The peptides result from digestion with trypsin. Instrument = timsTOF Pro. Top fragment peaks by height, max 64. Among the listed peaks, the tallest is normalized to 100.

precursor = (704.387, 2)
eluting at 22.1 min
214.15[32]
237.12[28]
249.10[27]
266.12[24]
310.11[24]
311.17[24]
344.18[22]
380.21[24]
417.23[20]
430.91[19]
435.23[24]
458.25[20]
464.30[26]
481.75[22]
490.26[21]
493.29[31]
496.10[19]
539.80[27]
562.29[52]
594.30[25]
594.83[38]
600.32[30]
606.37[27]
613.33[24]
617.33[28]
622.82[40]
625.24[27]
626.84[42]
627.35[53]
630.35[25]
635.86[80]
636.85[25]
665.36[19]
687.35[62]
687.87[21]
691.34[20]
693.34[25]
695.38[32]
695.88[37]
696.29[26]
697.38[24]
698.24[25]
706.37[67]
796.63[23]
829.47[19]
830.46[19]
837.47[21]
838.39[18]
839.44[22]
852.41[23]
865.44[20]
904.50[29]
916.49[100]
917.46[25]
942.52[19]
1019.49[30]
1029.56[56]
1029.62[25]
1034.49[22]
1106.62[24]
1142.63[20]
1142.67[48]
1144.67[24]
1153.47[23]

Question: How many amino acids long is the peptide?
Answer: The peptide is 11 residues long.

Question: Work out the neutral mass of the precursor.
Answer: Multiplying (m/z − 1.00728) by 2 gives a neutral mass of 1406.759 Da.

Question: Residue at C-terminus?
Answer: Lysine, K.

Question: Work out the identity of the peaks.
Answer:
b2-NH3	249.10
y4	562.29
b10-NH3²⁺	622.82
y10-NH3²⁺	627.35
y10²⁺	635.86
y5	691.34
precursor-H2O²⁺	695.38
precursor-NH3²⁺	695.88
b7-NH3	829.47
y7	916.49
y8	1029.56
y9	1142.63

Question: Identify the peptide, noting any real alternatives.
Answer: HQILPKEQWTK (99%)